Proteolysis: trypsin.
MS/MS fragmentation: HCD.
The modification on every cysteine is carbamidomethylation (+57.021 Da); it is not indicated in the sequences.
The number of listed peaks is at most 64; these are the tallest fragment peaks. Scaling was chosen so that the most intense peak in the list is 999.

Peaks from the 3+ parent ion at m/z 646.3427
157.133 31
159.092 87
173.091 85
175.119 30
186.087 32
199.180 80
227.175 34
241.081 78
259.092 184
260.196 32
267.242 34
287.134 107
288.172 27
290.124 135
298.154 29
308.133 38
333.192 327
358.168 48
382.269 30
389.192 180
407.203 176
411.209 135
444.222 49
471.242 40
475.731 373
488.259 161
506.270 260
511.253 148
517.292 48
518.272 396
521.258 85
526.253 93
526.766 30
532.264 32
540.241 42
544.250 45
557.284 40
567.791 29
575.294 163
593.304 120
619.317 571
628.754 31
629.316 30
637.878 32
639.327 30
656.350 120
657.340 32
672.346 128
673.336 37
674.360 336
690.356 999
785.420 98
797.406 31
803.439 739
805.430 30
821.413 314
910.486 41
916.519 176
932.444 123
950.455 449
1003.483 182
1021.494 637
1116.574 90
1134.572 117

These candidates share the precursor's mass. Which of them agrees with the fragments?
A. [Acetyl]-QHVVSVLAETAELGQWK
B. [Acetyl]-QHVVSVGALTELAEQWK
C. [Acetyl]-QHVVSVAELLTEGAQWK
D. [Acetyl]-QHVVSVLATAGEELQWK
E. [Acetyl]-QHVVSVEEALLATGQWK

Answer: E
Matched b and y ions stand at 6 for A, 6 for B, 5 for C, 5 for D and 18 for E.

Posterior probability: 0.99
Fragment annotation: [(159.092, "imm(W)"), (173.091, "AT internal"), (186.087, "GQ internal"), (199.180, "LL-CO internal"), (227.175, "LL internal"), (241.081, "EE-H2O internal"), (259.092, "EE internal"), (287.134, "TGQ internal"), (290.124, "b2-H2O"), (308.133, "b2"), (333.192, "y2"), (389.192, "b3-H2O"), (407.203, "b3"), (411.209, "b7(2+)"), (444.222, "y3-NH3"), (475.731, "b8(2+)"), (488.259, "b4-H2O"), (506.270, "b4"), (511.253, "b9(2+)"), (518.272, "y4"), (567.791, "b10(2+)"), (575.294, "b5-H2O"), (593.304, "b5"), (619.317, "y5"), (672.346, "y6-H2O"), (674.360, "b6-H2O"), (690.356, "y6"), (785.420, "y7-H2O"), (803.439, "y7"), (821.413, "b7"), (916.519, "y8"), (932.444, "b8-H2O"), (950.455, "b8"), (1003.483, "b9-H2O"), (1021.494, "b9"), (1116.574, "b10-H2O"), (1134.572, "b10")]